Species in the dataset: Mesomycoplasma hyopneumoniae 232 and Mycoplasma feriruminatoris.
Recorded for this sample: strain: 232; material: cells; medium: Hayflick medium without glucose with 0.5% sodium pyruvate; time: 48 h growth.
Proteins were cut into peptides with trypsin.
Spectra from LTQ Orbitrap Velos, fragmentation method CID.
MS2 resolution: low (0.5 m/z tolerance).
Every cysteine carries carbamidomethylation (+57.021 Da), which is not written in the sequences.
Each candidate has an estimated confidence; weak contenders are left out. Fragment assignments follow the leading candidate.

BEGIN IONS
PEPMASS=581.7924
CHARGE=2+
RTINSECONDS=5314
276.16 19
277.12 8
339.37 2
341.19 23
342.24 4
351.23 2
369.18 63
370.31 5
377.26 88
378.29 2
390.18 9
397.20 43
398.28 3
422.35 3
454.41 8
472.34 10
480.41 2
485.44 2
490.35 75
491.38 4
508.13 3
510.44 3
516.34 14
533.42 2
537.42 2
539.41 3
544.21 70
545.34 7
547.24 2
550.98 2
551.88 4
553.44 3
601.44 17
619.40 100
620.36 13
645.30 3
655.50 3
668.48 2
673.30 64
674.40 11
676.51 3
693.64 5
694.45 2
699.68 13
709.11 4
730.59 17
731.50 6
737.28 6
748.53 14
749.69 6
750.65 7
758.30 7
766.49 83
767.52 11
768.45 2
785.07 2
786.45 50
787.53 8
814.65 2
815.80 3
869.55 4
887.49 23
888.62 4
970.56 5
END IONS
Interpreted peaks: y2 (276.16), y3 (377.26), y4 (490.35), y5 (619.40), y6 (766.49), b4 (397.20), b5 (544.21), b6 (673.30), b7 (786.45), b8 (887.49), y4-H2O (472.34), y5-H2O (601.44), y6-H2O (748.53), b8-H2O (869.55), b9-H2O (970.56), a4 (369.18), a5 (516.34), a6 (645.30), y3 iso1 (378.29), b4 iso1 (398.28), y4 iso1 (491.38), b5 iso1 (545.34), y5 iso1 (620.36), b6 iso1 (674.40), y6-H2O iso1 (749.69), y6 iso1 (767.52), b7 iso1 (787.53), b8 iso1 (888.62)
Rank 1: [-17.0265]-QGDIFELTTR
Confidence: 99%
Modified residues: cyclisation to pyroglutamate on the N-terminus; Monoisotopic mass: 1161.5666 Da; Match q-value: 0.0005; Taxon: Mesomycoplasma hyopneumoniae; Precursor neutral mass: 1161.570 Da; Order not fixed by the main ion series: Q1-I4, T9-R10